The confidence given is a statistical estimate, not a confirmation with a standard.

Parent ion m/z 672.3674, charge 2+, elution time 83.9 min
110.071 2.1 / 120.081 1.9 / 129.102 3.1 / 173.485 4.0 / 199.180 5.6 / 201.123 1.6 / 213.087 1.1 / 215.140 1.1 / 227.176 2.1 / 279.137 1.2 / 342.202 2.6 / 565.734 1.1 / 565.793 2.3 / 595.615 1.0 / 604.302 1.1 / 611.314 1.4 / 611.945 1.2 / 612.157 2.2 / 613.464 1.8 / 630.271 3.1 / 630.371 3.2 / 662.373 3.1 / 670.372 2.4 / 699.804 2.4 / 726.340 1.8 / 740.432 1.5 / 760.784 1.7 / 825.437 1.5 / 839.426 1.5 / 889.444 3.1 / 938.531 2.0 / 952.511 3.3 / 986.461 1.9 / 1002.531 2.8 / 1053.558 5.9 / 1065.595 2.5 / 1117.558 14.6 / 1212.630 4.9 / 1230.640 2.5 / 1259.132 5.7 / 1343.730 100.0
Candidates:
1. ILDIERPDLM[Oxidation]I - 99%
Formula: C59H102N14O19S | Intensity explained: 75% | Protein: Dematin (DMTN, Q08495) | Taxon: Homo sapiens | Observed mass: 1342.720 Da
Matched peaks:
ion	m/z
a2	199.180
y2-CH4SO	215.140
b2	227.176
y2	279.137
b3	342.202
y5	604.302
b6	740.432
y7	889.444
y8-CH4SO	938.531
b8	952.511
y8	1002.531
y9-CH4SO	1053.558
b9	1065.595
y9	1117.558
b10	1212.630
y10	1230.640
precursor	1343.730

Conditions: Species of origin: Homo sapiens. Sample details: run type: fraction series; strain: SK-N-MC expressing HLA-A*02:01; material: cells; health: Ewing sarcoma; treatment: untreated; extract: HLA class I peptides (bb7.2 immunoprecipitation); fraction: 9. The samples were not digested with a protease. Source instrument: Orbitrap Fusion.